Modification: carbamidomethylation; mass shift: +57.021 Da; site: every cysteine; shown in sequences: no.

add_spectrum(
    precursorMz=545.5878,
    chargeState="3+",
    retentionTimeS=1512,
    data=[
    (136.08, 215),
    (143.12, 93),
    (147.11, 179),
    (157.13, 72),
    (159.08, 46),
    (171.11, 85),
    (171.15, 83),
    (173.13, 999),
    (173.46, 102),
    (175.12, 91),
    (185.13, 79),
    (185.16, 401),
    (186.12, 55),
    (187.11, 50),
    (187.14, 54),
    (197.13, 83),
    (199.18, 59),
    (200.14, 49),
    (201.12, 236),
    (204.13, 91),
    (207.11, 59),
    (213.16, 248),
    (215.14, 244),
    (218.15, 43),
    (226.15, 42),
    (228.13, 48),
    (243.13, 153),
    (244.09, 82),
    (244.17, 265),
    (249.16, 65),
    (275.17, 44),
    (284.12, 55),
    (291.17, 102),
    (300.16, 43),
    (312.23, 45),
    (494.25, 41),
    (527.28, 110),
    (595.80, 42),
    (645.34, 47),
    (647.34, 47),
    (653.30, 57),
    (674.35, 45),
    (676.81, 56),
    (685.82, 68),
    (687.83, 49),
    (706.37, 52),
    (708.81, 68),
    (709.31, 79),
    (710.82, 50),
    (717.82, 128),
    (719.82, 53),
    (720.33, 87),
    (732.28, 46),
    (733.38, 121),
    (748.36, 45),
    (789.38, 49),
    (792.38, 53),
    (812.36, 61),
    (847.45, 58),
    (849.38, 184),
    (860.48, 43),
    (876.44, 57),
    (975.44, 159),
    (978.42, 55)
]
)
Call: SIELENHFENM(+15.99)GAK
Probability correct: 0.90
PTMs: oxidation on M11; Theoretical neutral mass: 1633.7406 Da; Explained intensity: 31%; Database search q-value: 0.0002
Identified fragments: 173.13 a2+ | 201.12 b2+ | 147.11 y1+ | 717.82 y12++ | 709.31 y12-H2O++ 13C | 685.82 y12-CH4SO++ | 708.81 y12-H2O++ | 812.36 y7+ | 653.30 y11++ | 200.14 y2-H2O+ | 748.36 y7-CH4SO+ | 275.17 y3+ | 218.15 y2+

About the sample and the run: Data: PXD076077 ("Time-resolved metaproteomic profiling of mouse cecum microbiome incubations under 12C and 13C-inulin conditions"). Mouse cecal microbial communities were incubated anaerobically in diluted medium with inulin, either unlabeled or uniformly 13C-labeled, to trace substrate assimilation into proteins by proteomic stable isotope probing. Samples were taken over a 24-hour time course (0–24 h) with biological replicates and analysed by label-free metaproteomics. Peptides were produced with trypsin as the protease. Recorded with HCD fragmentation (instrument: Orbitrap Fusion).